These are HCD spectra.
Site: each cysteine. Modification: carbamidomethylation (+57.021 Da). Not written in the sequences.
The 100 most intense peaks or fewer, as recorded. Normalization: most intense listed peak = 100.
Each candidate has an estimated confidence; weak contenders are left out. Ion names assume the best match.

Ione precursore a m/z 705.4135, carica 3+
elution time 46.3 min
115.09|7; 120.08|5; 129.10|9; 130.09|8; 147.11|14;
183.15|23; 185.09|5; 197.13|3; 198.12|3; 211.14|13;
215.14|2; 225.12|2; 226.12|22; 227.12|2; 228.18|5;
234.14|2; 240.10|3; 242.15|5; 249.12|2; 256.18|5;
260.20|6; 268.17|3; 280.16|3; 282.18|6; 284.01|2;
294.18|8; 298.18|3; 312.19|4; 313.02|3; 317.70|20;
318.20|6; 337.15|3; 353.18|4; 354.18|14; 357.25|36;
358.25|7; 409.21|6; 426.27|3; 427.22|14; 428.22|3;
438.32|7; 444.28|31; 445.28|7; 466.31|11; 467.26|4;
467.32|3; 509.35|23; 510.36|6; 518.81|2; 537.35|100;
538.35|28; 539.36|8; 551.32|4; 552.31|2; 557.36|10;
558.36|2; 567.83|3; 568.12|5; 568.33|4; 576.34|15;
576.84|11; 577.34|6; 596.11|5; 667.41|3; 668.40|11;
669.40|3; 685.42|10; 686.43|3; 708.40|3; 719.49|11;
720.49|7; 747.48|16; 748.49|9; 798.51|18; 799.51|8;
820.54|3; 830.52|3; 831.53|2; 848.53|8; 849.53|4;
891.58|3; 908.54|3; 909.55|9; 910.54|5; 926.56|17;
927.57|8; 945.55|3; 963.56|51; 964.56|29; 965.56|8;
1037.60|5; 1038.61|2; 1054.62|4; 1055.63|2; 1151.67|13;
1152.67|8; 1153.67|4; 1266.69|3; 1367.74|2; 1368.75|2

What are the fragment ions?
y1 +K at 147.11 | y2 +L at 260.20 | y3 +P at 357.25 | y4 +S at 444.28 | y5 +L at 557.36 | y6 +Q at 685.42 | y7 +L at 798.51 | y8 +Q at 926.56 | y9 +Q at 1054.62 | y10 +P at 1151.67 | y10(2+) at 576.34 | y11 +D at 1266.69 | y12 +T at 1367.74 | b2 +RV at 256.18 | b4 +PL at 466.31 | b5 +A at 537.35 | b6(2+) +P at 317.70 | b7 +I at 747.48 | b8 +T at 848.53 | b9 +D at 963.56 | y1-H2O at 129.10 | y1-NH3 at 130.09 | y4-H2O at 426.27 | y6-H2O at 667.41 | y6-NH3 at 668.40 | y8-H2O at 908.54 | y8-NH3 at 909.55 | y9-NH3 at 1037.60 | y9-H2O(2+) at 518.81 | y10-NH3(2+) at 567.83 | b2-NH3(2+) at 120.08 | b8-H2O at 830.52 | b9-H2O at 945.55 | a2 at 228.18 | a4 at 438.32 | a5 at 509.35 | a7 at 719.49 | a8 at 820.54 | int. SP at 185.09 | int. VP at 197.13 | int. PQ-CO at 198.12 | int. IT at 215.14 | int. PQ at 226.12 | int. QL at 242.15 | int. LSP-H2O at 280.16 | int. PLA at 282.18 | int. PIT-H2O at 294.18 | int. LSP at 298.18 | int. PIT at 312.19 | int. PQQ at 354.18 | int. PITD at 427.22 | int. PQQL at 467.26 | int. PQQLQL at 708.40 | int. PQ 13C at 227.12 | b6(2+) 13C at 318.20 | y3 13C at 358.25 | int. PITD 13C at 428.22 | y4 13C at 445.28 | b4 13C at 467.32 | a5 13C at 510.36 | b5 13C at 538.35 | b5 13C2 at 539.36 | y5 13C at 558.36 | y10-NH3(2+) 13C at 568.33 | y10(2+) 13C at 576.84 | y10(2+) 13C2 at 577.34 | y6-NH3 13C at 669.40 | y6 13C at 686.43 | a7 13C at 720.49 | b7 13C at 748.49 | y7 13C at 799.51 | b8-H2O 13C at 831.53 | b8 13C at 849.53 | y8 13C at 927.57 | b9 13C at 964.56 | y9-NH3 13C at 1038.61 | y9 13C at 1055.63 | y10 13C at 1152.67 | y10 13C2 at 1153.67 | y12 13C at 1368.75

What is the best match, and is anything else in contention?
RVPLAPITDPQQLQLSPLK
Chance of being right: 0.99

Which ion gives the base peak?
m/z 537.35 is labelled b5, which refers to the first 5 residues (RVPLA), charge 1+.

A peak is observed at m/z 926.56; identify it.
m/z 926.56, ion y8, the last 8 residues (QLQLSPLK), charge 1+.